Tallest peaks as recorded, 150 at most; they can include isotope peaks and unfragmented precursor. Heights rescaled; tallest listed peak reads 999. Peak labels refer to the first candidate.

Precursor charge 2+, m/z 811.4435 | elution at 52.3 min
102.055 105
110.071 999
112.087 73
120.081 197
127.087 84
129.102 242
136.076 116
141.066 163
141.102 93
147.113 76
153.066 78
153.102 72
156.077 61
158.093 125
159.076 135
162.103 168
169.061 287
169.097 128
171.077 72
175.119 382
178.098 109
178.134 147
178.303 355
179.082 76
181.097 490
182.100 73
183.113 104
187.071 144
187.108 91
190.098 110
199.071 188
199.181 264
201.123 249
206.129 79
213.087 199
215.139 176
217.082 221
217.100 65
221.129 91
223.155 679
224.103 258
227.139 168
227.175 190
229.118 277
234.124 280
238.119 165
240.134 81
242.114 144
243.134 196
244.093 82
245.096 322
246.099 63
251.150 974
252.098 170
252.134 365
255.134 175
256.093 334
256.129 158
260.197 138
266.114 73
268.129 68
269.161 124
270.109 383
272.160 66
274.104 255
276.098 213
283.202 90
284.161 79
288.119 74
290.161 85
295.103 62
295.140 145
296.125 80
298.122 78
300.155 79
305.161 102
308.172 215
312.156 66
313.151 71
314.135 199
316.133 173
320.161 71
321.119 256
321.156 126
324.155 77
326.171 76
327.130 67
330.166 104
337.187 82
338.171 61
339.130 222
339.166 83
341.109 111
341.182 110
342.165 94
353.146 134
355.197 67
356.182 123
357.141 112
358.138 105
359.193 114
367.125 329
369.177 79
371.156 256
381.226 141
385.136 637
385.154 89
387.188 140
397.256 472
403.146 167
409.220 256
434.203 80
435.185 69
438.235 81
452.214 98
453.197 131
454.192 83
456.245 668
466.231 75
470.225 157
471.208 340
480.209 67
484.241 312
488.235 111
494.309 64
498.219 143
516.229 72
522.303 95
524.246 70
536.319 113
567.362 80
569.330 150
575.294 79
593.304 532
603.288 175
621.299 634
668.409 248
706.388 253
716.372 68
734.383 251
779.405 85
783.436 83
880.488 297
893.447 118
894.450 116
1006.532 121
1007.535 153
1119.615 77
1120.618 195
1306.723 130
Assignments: 102.06 = a1, 110.07 = imm H, 129.10 = y1-H2O, 147.11 = y1, 159.08 = a2, 169.06 = b2-H2O, 187.07 = b2, 260.20 = y2, 270.11 = b3-H2O, 288.12 = b3, 385.14 = b4-H2O, 397.26 = y3, 403.15 = b4, 488.24 = a5, 498.22 = b5-H2O, 516.23 = b5, 567.36 = y5, 668.41 = y6, 783.44 = y7, 880.49 = y8
Suggested sequence: EGTDLLLPDTGLHLK [90%]
Modifications: none | Molecular formula: C72H120N18O24 | Theoretical neutral mass: 1620.8723 Da | Mass error: +0.1 ppm | Bonds covered: 11 of 14 | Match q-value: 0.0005 | Residues the ladder does not order: E1-G2, G11-L12
Further peaks fit a co-eluting peptide: M(ox)PASVIINGGELTFR/2 at m/z 810.92, with 175.12 = y1, 245.10 = b2, 316.13 = b3, 536.32 = y4, 779.41 = y7, 893.45 = y8, 1006.53 = y9, 1119.62 = y10

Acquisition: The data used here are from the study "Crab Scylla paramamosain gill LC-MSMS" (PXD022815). The sample material stems from Scylla paramamosain. The proteins underwent trypsin digestion. How were the spectra acquired? On Orbitrap Fusion Lumos, using HCD.